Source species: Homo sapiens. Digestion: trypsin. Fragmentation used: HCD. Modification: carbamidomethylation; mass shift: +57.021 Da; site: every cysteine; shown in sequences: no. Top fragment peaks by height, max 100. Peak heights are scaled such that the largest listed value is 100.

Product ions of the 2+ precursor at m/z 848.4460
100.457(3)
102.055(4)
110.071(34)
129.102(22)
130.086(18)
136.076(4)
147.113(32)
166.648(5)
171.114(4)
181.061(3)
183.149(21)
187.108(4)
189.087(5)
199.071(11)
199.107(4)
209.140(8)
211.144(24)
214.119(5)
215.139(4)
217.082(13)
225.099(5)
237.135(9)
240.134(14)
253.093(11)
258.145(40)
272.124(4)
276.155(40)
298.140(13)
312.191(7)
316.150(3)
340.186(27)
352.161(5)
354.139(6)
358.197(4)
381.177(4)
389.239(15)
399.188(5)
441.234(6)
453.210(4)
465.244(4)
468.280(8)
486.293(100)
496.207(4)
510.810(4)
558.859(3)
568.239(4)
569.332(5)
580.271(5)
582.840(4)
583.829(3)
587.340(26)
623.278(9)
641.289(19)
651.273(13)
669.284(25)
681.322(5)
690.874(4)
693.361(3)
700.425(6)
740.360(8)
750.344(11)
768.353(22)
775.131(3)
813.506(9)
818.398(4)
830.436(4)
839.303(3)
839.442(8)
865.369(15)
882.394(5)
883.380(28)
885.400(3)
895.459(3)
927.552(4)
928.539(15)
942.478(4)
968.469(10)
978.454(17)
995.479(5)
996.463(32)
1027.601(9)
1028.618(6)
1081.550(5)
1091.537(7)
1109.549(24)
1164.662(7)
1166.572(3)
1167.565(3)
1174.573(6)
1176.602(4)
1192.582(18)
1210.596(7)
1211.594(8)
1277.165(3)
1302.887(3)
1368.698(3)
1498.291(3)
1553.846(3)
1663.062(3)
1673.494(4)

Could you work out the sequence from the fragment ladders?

The uncharged mass of the precursor at m/z 848.4460 (2+) is 1694.877 Da.

y-ion series, C-terminus onward, starting at 19.018 (water plus a proton):
y1 147.113: +128.095 = K
y2 276.155: +129.042 = E
y3 389.239: +113.084 = L/I
y4 486.293: +97.054 = P
y5 587.340: +101.047 = T
y6 700.425: +113.085 = L/I
y7 813.506: +113.081 = L/I
y8 928.539: +115.033 = a gap consistent with D
y9 1027.601: +99.062 = V
y10 1164.662: +137.061 = H
Gap from the last y ion to MH+: 531.22 = a gap (residues unknown)

b series, read from the N-terminus, starting from a proton (1.007):
b2 217.082: +216.075 = maybe D + T, or E + S; order not shown
b3 316.150: +99.068 = V
b ion 669.284: +353.134 = a gap (residues unknown)
b ion 768.353: +99.069 = V
b ion 883.380: +115.027 = a gap consistent with D
b ion 996.463: +113.083 = L/I
b ion 1109.549: +113.086 = L/I
b ion 1210.596: +101.047 = T

Given the precursor mass, the b ion at 316.150 and the y ion at 1164.662 break bonds that are 216.08 apart: maybe D + T, or E + S; order not shown

Partial sequence: [216.075]V[216.08]HV[115.027]LLTPLEK. Each L may be isoleucine.

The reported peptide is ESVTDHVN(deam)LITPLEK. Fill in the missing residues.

216.075 = ES (calculated 216.075)
216.08 = TD (calculated 216.075)
115.027 = N(deam) (calculated 115.027)
The peptide's calculated mass is 1694.873 Da.

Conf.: high
Fragment ions: 102.055 a1, 110.071 imm H, 129.102 y1-H2O, 130.086 y1-NH3, 147.113 y1, 171.114 internal TP-CO, 183.149 internal PL-CO, 187.108 internal SV, 189.087 a2, 199.071 b2-H2O, 199.107 internal TP, 209.140 internal HV-CO, 211.144 internal PL, 215.139 internal IT, 217.082 b2, 225.099 internal DH-CO, 237.135 internal HV, 253.093 internal DH, 258.145 y2-H2O, 276.155 y2, 298.140 b3-H2O, 312.191 internal ITP, 316.150 b3, 340.186 internal PLE, 352.161 internal DHV, 354.139 internal TDH, 389.239 y3, 399.188 b4-H2O, 441.234 internal TPLE, 453.210 internal VTDH, 465.244 internal HVN(deam)L, 468.280 y4-H2O, 486.293 y4, 569.332 y5-H2O, 582.840 y10++, 587.340 y5, 641.289 a6, 651.273 b6-H2O, 669.284 b6, 690.874 y12++, 700.425 y6, 740.360 a7, 750.344 b7-H2O, 768.353 b7, 813.506 y7, 839.442 parent-H2O++, 865.369 b8-H2O, 883.380 b8, 928.539 y8, 968.469 a9, 978.454 b9-H2O, 996.463 b9, 1027.601 y9, 1081.550 a10, 1091.537 b10-H2O, 1109.549 b10, 1164.662 y10, 1192.582 b11-H2O, 1210.596 b11, 1211.594 b11 M+1